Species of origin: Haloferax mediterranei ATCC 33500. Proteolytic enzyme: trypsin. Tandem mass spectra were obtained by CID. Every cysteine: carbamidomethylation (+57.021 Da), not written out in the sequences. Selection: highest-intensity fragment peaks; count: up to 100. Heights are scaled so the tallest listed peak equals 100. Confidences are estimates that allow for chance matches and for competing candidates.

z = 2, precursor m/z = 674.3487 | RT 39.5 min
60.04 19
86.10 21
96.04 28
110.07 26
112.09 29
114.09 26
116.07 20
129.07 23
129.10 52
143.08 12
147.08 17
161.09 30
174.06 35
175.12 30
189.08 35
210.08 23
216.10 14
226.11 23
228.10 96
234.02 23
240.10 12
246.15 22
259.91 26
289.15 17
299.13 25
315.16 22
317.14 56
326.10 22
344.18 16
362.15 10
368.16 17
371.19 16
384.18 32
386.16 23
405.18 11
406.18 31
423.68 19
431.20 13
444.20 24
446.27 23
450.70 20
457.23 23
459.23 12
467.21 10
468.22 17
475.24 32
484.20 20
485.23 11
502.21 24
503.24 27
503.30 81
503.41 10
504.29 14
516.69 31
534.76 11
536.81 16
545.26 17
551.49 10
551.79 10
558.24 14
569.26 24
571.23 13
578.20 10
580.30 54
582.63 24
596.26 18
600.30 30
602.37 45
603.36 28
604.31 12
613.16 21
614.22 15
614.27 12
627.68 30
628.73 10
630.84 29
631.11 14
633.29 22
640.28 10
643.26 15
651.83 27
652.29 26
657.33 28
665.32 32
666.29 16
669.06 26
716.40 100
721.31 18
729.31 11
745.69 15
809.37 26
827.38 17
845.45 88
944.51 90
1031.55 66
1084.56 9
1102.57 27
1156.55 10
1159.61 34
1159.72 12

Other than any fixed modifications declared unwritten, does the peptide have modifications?
No reportable modification.

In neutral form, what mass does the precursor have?
Take the m/z, subtract 1.00728, multiply what remains by 2, and you get 1346.683 Da.

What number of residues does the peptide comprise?
Its length is 14 residues.

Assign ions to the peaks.
716.40 -> y7 | 228.10 -> b3-H2O | 944.51 -> y9 | 845.45 -> y8 | 503.30 -> y5 | 1031.55 -> y10 | 317.14 -> b4 | 580.30 -> y12++ | 602.37 -> y6 | 189.08 -> b2 | 1159.61 -> y12 | 161.09 -> a2 | 175.12 -> y1 | 630.84 -> y13++ | 112.09 -> imm R-NH3 | 503.24 -> b6 | 1102.57 -> y11 | 299.13 -> b4-H2O | 446.27 -> y4 | 129.07 -> int GA | 386.16 -> b5-H2O | 315.16 -> int GASV | 86.10 -> imm L/I | 60.04 -> a1 | 289.15 -> a4 | 827.38 -> b9-H2O | 216.10 -> int GAS | 614.27 -> b7-H2O | 729.31 -> b8-NH3 | 485.23 -> b6-H2O | 551.79 -> y11++ | 1156.55 -> b13-NH3 | 1084.56 -> y11-H2O

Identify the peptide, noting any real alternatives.
- STGASVENVGSLAR	secure, 99%

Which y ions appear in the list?
y1, y4, y5, y6, y7, y8, y9, y10, y11, y12 and y13.